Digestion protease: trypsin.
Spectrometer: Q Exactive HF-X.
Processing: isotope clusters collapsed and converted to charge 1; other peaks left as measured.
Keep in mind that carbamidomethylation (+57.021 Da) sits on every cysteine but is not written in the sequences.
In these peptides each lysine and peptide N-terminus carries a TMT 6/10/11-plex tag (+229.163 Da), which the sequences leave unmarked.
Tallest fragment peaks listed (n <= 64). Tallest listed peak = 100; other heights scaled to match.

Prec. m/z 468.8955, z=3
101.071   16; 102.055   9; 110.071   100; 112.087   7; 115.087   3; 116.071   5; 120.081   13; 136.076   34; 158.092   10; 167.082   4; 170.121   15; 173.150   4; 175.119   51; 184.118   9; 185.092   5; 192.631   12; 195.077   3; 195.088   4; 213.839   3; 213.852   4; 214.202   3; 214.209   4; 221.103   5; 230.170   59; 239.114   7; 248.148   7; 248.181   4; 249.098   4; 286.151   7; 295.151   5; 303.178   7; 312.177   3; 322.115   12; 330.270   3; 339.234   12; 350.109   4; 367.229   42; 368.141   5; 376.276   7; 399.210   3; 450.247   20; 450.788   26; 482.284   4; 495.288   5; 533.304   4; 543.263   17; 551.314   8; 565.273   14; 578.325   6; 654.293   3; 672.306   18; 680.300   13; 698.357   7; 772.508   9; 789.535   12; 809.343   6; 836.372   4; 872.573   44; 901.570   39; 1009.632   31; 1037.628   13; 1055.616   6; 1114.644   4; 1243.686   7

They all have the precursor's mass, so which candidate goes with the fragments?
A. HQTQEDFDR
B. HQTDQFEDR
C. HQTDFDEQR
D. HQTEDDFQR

The answer is D, HQTEDDFQR.

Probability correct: 99%
Assigned peaks: 175.119 [y1], 303.178 [y2], 450.247 [y3], 565.273 [y4], 680.300 [y5], 809.343 [y6], 367.229 [b1], 184.118 [b1++], 495.288 [b2], 248.148 [b2++], 158.092 [y1-NH3], 286.151 [y2-NH3], 578.325 [b3-H2O], 339.234 [a1], 101.071 [Imm-Q], 102.055 [Imm-E], 110.071 [Imm-H], 112.087 [Imm-R-NH3], 120.081 [Imm-F], 230.170 [tag ion]